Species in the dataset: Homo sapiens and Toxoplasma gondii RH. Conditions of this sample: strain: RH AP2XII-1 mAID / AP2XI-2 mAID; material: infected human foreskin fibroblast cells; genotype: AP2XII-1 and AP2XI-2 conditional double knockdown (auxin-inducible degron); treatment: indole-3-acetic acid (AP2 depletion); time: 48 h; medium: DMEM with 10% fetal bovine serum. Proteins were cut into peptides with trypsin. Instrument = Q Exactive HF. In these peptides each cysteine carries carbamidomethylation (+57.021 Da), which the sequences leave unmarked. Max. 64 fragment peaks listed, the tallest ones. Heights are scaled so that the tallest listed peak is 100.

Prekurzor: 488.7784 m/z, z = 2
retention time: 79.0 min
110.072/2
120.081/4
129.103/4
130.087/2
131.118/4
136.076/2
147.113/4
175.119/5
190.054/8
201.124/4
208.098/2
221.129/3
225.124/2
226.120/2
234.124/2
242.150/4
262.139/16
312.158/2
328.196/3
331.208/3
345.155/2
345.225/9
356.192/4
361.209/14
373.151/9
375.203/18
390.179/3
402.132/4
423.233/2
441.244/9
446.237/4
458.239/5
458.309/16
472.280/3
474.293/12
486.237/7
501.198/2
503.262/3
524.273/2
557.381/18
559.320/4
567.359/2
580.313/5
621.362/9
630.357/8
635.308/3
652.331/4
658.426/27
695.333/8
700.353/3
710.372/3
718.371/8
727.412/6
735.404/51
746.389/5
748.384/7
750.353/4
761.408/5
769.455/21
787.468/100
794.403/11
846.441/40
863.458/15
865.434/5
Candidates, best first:
1. LQNFLVDK: near certain
Elemental formula: C45H73N11O13 | Theoretical neutral mass: 975.5389 Da | Precursor error: +3.4 ppm | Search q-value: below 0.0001
Fragment matches:
- immonium F, 120.081
- y1-H2O, 129.103
- y1-NH3, 130.087
- y1, 147.113
- b2-NH3, 225.124
- b2, 242.150
- y2, 262.139
- a3, 328.196
- b3, 356.192
- y3, 361.209
- int. NFL, 375.203
- int. QNF, 390.179
- y7-H2O^2, 423.233
- y4, 474.293
- b4-NH3, 486.237
- b4, 503.262
- y5, 621.362
- y6-NH3, 718.371
- y6, 735.404
- y7-NH3, 846.441
- y7, 863.458